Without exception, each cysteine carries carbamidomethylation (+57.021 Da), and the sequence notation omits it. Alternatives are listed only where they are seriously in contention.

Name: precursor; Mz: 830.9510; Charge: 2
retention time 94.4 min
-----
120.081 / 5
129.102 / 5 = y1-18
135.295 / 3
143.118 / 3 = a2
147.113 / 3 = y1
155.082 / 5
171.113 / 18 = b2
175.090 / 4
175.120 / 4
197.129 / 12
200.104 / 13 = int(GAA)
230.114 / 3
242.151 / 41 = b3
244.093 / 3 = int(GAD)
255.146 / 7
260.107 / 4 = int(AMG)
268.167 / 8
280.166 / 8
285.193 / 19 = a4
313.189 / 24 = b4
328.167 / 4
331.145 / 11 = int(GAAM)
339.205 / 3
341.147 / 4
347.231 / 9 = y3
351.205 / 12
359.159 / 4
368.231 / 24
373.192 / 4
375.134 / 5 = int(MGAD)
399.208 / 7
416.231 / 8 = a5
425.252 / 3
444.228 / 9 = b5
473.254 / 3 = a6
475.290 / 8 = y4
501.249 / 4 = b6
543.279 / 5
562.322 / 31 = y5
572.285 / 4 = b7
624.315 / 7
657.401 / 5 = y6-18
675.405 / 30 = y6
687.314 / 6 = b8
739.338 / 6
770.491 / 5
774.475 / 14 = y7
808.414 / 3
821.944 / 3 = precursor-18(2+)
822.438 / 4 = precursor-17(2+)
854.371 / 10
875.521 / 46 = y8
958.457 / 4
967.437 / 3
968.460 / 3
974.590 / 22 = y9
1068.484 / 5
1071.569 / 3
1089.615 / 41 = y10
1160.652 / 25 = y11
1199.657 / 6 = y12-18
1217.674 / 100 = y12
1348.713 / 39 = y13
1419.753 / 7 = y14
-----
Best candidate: LGAAMGADVTVLSQSLK
Assignment confidence: 0.99
Modified residues: none; Calculated mass: 1659.8866 Da; Precursor error: +0.5 ppm; Bonds covered: 14 of 16; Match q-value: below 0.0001; Source protein: NADP-dependent alcohol dehydrogenase C (adhC, P9WQC5); Taxon: Mycobacterium tuberculosis; Stretches of unproven order: L1-G2, S15-L16

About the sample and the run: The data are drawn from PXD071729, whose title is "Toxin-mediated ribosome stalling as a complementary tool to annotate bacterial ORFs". Species sampled: Mycobacterium tuberculosis H37Rv. Cultures induced with anhydrotetracycline 36 h, labelled with azidohomoalanine 12 h; newly synthesized proteins captured on alkyne click-chemistry resin, on-column trypsin digestion; label-free LC-MS/MS on Orbitrap Eclipse. Digestion enzyme: trypsin. Instrument for these spectra: Orbitrap Eclipse.